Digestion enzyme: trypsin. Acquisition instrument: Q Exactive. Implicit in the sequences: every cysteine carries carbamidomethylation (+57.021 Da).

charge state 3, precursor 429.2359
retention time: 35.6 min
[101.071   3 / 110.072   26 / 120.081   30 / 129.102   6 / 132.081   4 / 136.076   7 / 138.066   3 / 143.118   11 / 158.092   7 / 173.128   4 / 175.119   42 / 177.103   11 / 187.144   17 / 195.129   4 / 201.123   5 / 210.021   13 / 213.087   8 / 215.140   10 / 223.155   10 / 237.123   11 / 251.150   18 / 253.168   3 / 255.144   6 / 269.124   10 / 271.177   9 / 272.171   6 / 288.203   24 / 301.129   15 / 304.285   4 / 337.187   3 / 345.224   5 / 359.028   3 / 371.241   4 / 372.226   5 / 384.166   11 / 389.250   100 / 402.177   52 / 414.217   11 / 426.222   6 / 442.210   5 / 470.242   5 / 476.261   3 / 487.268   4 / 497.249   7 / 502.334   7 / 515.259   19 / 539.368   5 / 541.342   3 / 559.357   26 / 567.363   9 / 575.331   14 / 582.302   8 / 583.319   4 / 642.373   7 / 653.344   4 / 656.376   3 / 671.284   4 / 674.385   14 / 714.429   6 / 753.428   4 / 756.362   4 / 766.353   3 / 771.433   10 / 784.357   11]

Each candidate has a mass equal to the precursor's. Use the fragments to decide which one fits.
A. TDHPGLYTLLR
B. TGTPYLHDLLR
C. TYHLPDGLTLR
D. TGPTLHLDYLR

Which one? C, TYHLPDGLTLR.

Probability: 0.99
What each peak is: 110.072 -> immonium H; 136.076 -> immonium Y; 158.092 -> y1-NH3; 175.119 -> y1; 187.144 -> int(LT-CO); 195.129 -> y3++; 213.087 -> int(PD); 215.140 -> int(LT); 223.155 -> int(HL-CO); 237.123 -> a2; 251.150 -> int(HL); 271.177 -> y2-NH3; 288.203 -> y2; 301.129 -> int(YH); 371.241 -> y3-H2O; 372.226 -> y3-NH3; 384.166 -> b3-H2O; 389.250 -> y3; 402.177 -> b3; 487.268 -> a4; 497.249 -> b4-H2O; 502.334 -> y4; 515.259 -> b4; 541.342 -> y5-H2O; 559.357 -> y5; 656.376 -> y6-H2O; 674.385 -> y6; 753.428 -> y7-H2O; 756.362 -> a7; 766.353 -> b7-H2O; 771.433 -> y7; 784.357 -> b7